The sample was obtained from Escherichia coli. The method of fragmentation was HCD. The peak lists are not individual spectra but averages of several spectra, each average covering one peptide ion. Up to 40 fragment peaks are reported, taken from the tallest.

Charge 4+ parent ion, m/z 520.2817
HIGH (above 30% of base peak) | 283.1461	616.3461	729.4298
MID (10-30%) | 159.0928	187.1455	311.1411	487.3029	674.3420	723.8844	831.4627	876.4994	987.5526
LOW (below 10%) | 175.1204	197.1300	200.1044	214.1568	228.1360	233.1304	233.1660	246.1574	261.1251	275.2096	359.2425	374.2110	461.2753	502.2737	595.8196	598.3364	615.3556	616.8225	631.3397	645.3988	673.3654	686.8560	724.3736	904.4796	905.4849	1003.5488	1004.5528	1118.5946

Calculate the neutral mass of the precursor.
A neutral mass of 2077.098 Da follows from (m/z − 1.00728) × 4.

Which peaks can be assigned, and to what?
{"y2 +KK": 275.2096, "y4 +AD": 461.2753, "y6 +AI": 645.3988, "y8 +GE": 831.4627, "y10 +GV": 987.5526, "y11 +M": 1118.5946, "y12^2+ +N": 616.8225, "y13^2+ +L": 673.3654, "y14^2+ +T": 723.8844, "y14^2+ isotope": 724.3736}

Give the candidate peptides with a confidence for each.
* VEK[+162.0528]ITLNMGVGEAIADKK, probability 0.99